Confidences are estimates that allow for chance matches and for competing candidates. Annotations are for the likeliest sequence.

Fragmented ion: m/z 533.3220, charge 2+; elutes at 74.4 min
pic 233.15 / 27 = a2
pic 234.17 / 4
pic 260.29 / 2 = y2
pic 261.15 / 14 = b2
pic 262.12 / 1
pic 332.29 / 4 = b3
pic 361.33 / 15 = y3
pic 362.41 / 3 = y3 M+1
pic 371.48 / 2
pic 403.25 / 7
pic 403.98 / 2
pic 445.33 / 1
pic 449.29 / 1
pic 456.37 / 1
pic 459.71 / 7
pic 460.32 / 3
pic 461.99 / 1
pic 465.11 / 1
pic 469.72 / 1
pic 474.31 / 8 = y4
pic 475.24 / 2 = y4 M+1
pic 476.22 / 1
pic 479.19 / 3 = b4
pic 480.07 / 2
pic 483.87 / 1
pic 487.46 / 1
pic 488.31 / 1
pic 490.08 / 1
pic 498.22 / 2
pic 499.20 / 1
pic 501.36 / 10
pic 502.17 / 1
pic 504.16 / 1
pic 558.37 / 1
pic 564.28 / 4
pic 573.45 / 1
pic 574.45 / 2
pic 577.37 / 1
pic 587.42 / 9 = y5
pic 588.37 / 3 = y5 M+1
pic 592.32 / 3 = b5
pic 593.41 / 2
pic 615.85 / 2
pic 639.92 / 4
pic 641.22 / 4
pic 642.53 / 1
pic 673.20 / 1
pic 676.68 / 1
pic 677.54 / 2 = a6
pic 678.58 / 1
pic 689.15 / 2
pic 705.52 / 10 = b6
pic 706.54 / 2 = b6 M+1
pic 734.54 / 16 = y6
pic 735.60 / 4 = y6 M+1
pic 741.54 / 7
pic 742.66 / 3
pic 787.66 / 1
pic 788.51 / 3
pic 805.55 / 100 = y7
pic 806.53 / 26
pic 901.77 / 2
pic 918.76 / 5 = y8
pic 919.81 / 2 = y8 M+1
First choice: FLAM[Oxidation]LLTLK
ID confidence: 0.99
Could also be: none in contention
Modifications: oxidation on M4
Precursor mass error: -0.9 ppm
Explained intensity: 65%
Backbone bonds with an ion: 7 of 8
Residues whose order the peaks leave open: L8-K9

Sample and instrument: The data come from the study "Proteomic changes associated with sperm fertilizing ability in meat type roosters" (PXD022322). The sample material stems from Gallus gallus. The sample: material: spermatozoa. Protease for the digest: trypsin. The data come from LTQ Orbitrap Velos. Fragments were measured at unit resolution, so match them within 0.5 m/z.